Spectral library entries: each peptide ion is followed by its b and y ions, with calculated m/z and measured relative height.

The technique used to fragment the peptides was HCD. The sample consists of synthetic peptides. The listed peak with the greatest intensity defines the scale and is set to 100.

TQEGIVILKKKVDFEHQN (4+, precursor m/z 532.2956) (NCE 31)
133.061 24 y1
230.114 100 b2
261.119 24 y2
337.648 1 y5²⁺
359.156 11 b3
395.162 1 y6²⁺
398.178 13 y3
416.178 5 b4
424.895 1 y10³⁺
444.696 1 y7²⁺
446.622 1 b12³⁺
462.589 5 y11³⁺
484.964 2 b13³⁺
500.284 13 y12³⁺
527.221 5 y4
529.262 8 b5
533.307 32 y13³⁺
571.002 6 y14³⁺
572.791 14 y9²⁺
590.009 53 y15³⁺
619.895 3 b11²⁺
622.688 7 b16³⁺
628.330 17 b6
633.023 96 y16³⁺
636.838 31 y10²⁺
665.374 4 b17³⁺
674.289 17 y5
675.709 8 y17³⁺
693.380 46 y11²⁺
741.414 15 b7
749.922 41 y12²⁺
789.316 12 y6
799.457 40 y13²⁺
855.999 3 y14²⁺
884.509 8 y15²⁺
888.385 10 y7
949.031 1 y16²⁺
1016.480 6 y8
1144.575 3 y9

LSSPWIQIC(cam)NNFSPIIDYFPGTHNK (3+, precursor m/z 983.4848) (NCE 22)
201.123 4 b2
261.156 6 y2
288.155 4 b3
398.215 11 y3
482.238 13 y8²⁺
499.262 3 y4
539.751 15 y9²⁺
556.284 4 y5
571.287 7 b5
596.293 17 y10²⁺
653.337 100 y6
684.372 21 b6
701.362 97 y12²⁺
744.878 27 y13²⁺
800.405 33 y7
818.412 8 y14²⁺
875.433 4 y15²⁺
925.514 12 b8
932.455 7 y16²⁺
963.468 26 y8
1012.470 23 y17²⁺
1069.012 14 y18²⁺
1078.495 51 y9
1085.545 4 b9
1133.042 14 y19²⁺
1191.579 25 y10
1304.663 4 y11
1313.631 8 b11
1344.649 5 b23²⁺
1401.716 45 y12
1460.699 8 b12
1488.748 10 y13
1547.731 12 b13

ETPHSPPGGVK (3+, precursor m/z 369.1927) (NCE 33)
147.113 71 y1
229.142 6 y5²⁺
231.098 3 b2
246.181 15 y2
277.668 6 y6²⁺
303.203 21 y3
360.224 100 y4
389.714 23 y8²⁺
438.240 6 y9²⁺
457.277 99 y5
465.209 1 b4
554.330 45 y6
641.362 40 y7
778.421 4 y8

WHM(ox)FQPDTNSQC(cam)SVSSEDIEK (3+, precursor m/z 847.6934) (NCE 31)
147.113 17 y1
276.155 14 y2
324.146 35 b2
389.239 13 y3
471.181 13 b3
504.266 10 y4
587.243 12 b9²⁺
720.341 34 y6
746.308 98 b5
807.373 100 y7
906.441 49 y8
993.474 50 y9
1153.504 69 y10
1260.510 11 b10

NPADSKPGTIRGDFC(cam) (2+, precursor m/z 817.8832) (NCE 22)
179.048 7 y1
212.103 11 b2
283.140 7 b3
326.117 4 y2
398.167 43 b4
485.199 17 b5
613.294 53 b6
619.303 19 y11²⁺
654.266 3 y5
655.328 34 b13²⁺
676.817 5 y12²⁺
712.335 26 y13²⁺
728.863 18 b14²⁺
760.862 26 y14²⁺
925.420 4 y8
1022.472 100 y9
1150.567 5 y10
1237.599 22 y11
1352.626 5 y12

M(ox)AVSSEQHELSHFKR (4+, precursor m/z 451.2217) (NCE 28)
175.119 14 y1
219.080 16 b2
225.645 5 y3²⁺
294.174 8 y4²⁺
303.214 8 y2
318.148 12 b3
337.690 6 y5²⁺
351.858 12 y8³⁺
394.232 10 y6²⁺
394.544 8 y9³⁺
437.558 6 y10³⁺
450.282 21 y3
458.754 16 y7²⁺
466.569 34 y11³⁺
495.580 100 y12³⁺
527.283 38 y8²⁺
528.602 31 y13³⁺
552.281 5 y14³⁺
587.341 5 y4
591.312 10 y9²⁺
621.255 6 b6
655.834 16 y10²⁺
674.373 7 y5
699.350 30 y11²⁺
742.866 70 y12²⁺
787.457 6 y6
916.500 3 y7
1053.559 1 y8

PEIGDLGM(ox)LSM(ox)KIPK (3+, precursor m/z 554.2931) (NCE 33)
147.113 11 y1
227.103 67 b2
244.166 100 y2
316.694 1 y5²⁺
340.187 9 b3
357.250 8 y3
360.210 3 y6²⁺
397.208 2 b4
416.752 3 y7²⁺
485.345 3 y4
490.269 3 y8²⁺
512.235 21 b5
518.780 6 y9²⁺
575.322 8 y10²⁺
625.319 4 b6
632.380 5 y5
632.836 3 y11²⁺
652.815 2 b12²⁺
661.346 16 y12²⁺
682.341 19 b7
717.888 20 y13²⁺
719.412 16 y6
782.410 10 y14²⁺
829.376 7 b8
832.496 8 y7
942.460 2 b9
979.531 1 y8
1029.492 1 b10
1036.553 4 y9
1149.637 1 y10
1176.527 1 b11
1304.622 1 b12
1321.685 2 y12

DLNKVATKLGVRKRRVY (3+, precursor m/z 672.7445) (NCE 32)
182.081 16 y1
229.118 19 b2
343.161 7 b3
471.256 6 b4
570.325 14 b5
573.865 6 y9²⁺
637.912 8 y10²⁺
688.436 20 y11²⁺
723.954 94 y12²⁺
773.489 100 y13²⁺
837.536 32 y14²⁺
894.558 28 y15²⁺

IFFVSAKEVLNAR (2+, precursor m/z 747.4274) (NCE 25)
175.119 23 y1
246.156 7 y2
261.160 55 b2
360.199 8 y3
408.228 68 b3
473.283 7 y4
494.283 9 y9²⁺
507.297 10 b4
543.817 29 y10²⁺
572.352 9 y5
617.351 67 y11²⁺
690.885 39 y12²⁺
701.394 39 y6
829.489 38 y7
900.526 34 y8
922.503 10 b8
987.558 100 y9
1086.627 34 y10
1233.695 21 y11

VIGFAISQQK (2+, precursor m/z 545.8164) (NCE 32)
147.113 30 y1
213.160 39 b2
270.181 27 b3
275.171 7 y2
403.230 6 y3
411.229 3 y7²⁺
417.250 4 b4
488.287 4 b5
490.262 34 y4
496.282 5 y9²⁺
603.346 25 y5
674.383 34 y6
821.452 12 y7
878.473 100 y8

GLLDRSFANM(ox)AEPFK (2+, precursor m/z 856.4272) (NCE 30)
147.113 21 y1
171.113 1 b2
294.181 11 y2
391.234 100 y3
487.756 2 b9²⁺
520.277 7 y4
555.325 2 b5
561.274 8 b10²⁺
591.314 4 y5
596.793 2 b11²⁺
657.319 12 y11²⁺
661.314 2 b12²⁺
709.840 1 b13²⁺
771.375 2 y13²⁺
789.425 5 b7
860.462 4 b8
974.505 9 b9
1121.541 5 b10
1157.530 2 y10
1192.578 8 b11
1321.620 51 b12
1565.742 5 b14

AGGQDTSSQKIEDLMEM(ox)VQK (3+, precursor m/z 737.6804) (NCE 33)
129.066 69 b2
147.113 59 y1
186.087 100 b3
275.171 44 y2
314.146 46 b4
374.240 30 y3
429.173 35 b5
521.275 35 y4
530.221 7 b6
537.265 5 b11²⁺
650.318 68 y5
659.299 8 b13²⁺
690.349 19 y11²⁺
754.378 7 y12²⁺
781.358 92 y6
781.362 92 b15²⁺
797.894 19 y13²⁺
841.410 49 y14²⁺
891.934 58 y15²⁺
894.442 56 y7
949.448 74 y16²⁺
960.438 7 b10
1009.469 57 y8
1041.988 10 y18²⁺
1138.512 78 y9
1251.596 44 y10
1379.691 8 y11

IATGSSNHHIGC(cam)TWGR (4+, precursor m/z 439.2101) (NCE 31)
175.119 60 y1
185.128 46 b2
232.140 29 y2
359.181 13 b11³⁺
418.220 76 y3
471.214 22 y12³⁺
490.221 14 y13³⁺
493.735 26 y8²⁺
519.267 43 y4
523.904 40 y14³⁺
527.241 24 b15³⁺
562.264 33 y9²⁺
662.802 28 y11²⁺
679.298 17 y5
706.318 68 y12²⁺
734.829 100 y13²⁺
736.320 72 y6
785.352 15 y14²⁺
849.404 32 y7
986.463 25 y8